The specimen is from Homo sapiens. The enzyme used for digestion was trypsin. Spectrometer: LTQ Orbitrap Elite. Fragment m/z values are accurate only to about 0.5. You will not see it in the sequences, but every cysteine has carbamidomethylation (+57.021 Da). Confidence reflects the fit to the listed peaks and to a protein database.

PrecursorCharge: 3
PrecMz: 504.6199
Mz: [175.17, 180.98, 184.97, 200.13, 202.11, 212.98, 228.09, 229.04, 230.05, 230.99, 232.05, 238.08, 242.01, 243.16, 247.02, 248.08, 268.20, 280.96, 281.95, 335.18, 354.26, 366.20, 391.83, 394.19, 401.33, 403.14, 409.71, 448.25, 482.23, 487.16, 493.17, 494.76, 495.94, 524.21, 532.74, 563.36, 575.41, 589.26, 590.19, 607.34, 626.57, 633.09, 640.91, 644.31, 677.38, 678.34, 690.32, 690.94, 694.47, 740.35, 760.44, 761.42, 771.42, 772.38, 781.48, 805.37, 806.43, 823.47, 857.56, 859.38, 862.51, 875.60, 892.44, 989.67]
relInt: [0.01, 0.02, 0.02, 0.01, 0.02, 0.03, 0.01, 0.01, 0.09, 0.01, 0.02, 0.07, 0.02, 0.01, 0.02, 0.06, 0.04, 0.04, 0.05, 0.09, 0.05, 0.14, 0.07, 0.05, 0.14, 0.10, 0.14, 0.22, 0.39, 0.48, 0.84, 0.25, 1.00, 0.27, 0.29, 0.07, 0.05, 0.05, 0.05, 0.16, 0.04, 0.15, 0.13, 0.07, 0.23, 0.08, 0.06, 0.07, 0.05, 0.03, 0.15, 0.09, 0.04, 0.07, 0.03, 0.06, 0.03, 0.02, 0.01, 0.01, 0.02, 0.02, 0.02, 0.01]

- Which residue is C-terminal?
  K (lysine).

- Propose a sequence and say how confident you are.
  K(+4.03)K(+4.03)EEPSQNDISPK(+4.03)
Confidence: 0.99

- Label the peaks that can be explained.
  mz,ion
230.05,y2-H2O
248.08,y2
335.18,y3
354.26,b6(2+)
366.20,a3
403.14,y7(2+)
409.71,b7-NH3(2+) or b7-H2O(2+)
448.25,y4
524.21,b9-NH3(2+) or b9-H2O(2+)
532.74,b9(2+)
563.36,y5
589.26,b10(2+)
633.09,b11(2+)
677.38,y6
678.34,y6 isotope
805.37,y7
806.43,y7 isotope
892.44,y8